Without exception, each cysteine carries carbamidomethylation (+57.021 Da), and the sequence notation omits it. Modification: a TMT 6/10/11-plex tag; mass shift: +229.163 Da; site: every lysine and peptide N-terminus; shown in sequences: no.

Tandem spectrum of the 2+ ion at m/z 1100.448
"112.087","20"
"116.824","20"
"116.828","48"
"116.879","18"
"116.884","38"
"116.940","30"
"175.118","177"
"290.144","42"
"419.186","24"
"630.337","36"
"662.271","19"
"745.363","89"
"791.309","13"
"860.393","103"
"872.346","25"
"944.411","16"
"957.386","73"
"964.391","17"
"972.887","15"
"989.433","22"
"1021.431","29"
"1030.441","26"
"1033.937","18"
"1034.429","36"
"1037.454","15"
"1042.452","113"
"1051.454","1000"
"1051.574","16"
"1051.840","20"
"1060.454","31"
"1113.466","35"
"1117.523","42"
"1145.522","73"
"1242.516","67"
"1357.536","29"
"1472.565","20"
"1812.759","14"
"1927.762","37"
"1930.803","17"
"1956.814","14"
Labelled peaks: 175.118 (y1 +R), 290.144 (y2 +D), 419.186 (y3 +E), 662.271 (y5 +NE), 791.309 (y6 +E), 630.337 (b3 +ERD), 745.363 (b4 +D), 860.393 (b5 +D), 989.433 (b6 +E), 1145.522 (b8 +GV), 957.386 (y8-H3PO4), 1113.466 (y10-H3PO4), 1242.516 (y11-H3PO4), 1357.536 (y12-H3PO4), 1472.565 (y13-H3PO4), 872.346 (y15-H3PO4^2), 1812.759 (b14-H3PO4), 964.391 (b15-H3PO4^2), 1117.523 (a8), 1051.454 (precursor-H3PO4^2), 112.087 (imm(R-NH3))
Rank 1: ERDDDEGVPS[Phospho]ENEEDR (confident)
Formula: C80[13C]4H132N24[15N]O42P | Calculated mass: 2198.8804 Da | Protein match: A-kinase anchor protein 13 isoform X1 (akap13, A0A8M3AWE0) | Position in protein: 2085-2100 | Taxon: Danio rerio | Neutral mass: 2198.881 Da

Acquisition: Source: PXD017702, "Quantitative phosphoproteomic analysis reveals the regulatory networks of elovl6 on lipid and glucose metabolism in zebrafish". In terms of species, the sample is from Danio rerio. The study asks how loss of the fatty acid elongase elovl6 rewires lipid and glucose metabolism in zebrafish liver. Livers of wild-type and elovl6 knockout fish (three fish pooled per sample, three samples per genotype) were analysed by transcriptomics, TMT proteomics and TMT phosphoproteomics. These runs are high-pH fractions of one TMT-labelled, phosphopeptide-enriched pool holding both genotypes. Sample conditions: material: liver; extract: IMAC phosphopeptide enrichment; tmt mix: wild type and elovl6 knockout livers. Digestion protease: trypsin. The fragmentation method was HCD, and the measurements were made on Q Exactive Plus.